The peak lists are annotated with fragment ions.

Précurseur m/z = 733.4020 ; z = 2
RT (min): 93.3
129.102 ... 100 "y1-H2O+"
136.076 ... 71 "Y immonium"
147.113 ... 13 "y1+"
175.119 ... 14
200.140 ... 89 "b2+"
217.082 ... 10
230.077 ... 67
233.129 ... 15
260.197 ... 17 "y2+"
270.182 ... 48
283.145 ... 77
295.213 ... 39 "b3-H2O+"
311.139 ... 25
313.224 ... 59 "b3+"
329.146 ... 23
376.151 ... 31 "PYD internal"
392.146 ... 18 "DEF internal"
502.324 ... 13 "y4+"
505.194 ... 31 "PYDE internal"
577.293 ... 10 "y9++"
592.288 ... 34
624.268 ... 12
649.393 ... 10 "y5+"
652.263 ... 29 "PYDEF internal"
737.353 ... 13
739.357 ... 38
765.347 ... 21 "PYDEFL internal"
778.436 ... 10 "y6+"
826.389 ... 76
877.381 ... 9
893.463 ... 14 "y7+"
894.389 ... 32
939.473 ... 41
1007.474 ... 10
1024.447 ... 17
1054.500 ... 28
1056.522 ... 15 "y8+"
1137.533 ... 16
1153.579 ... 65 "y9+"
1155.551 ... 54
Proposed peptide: AKIPYDEFLEIK 0.99
PTMs: none; Elemental formula: C70H108N14O20; Error: +2.1 ppm; Bonds covered: 9 of 11; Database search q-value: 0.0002; Protein match: Alcohol dehydrogenase, iron-dependent (HMPREF0397_0443, D5RB58); Position in protein: 56-67; Protein's organism: Fusobacterium nucleatum; Neutral mass: 1464.789 Da

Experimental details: Sample: Fusobacterium nucleatum subsp. nucleatum ATCC 23726. Sample conditions: strain: ATCC 23726; material: cells; genome: NZ_CP028109.1. The digest was prepared with trypsin. Acquisition details: instrument Orbitrap Fusion, fragmentation HCD.